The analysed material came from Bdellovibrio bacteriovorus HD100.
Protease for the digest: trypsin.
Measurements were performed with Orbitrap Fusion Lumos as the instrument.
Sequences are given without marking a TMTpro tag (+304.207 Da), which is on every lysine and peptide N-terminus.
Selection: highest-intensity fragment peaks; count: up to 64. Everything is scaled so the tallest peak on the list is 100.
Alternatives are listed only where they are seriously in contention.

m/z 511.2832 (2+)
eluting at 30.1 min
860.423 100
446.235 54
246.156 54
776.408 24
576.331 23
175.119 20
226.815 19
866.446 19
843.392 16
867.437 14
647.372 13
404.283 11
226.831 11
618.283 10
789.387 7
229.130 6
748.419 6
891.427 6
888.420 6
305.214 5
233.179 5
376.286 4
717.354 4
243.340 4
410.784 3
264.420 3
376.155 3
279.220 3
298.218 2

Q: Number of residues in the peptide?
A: Number of residues: 7.

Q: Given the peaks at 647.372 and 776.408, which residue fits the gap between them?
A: The gap comes to 129.036. The residue that fits is glutamate (E), residue mass 129.043.

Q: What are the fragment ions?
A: 446.235 y4; 246.156 y2; 776.408 b5; 576.331 b3; 175.119 y1; 647.372 b4; 404.283 b1; 618.283 y6; 229.130 y2-NH3; 748.419 a5; 305.214 tag ion; 376.286 a1

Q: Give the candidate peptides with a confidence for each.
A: VGDAEAR (confidence 90%)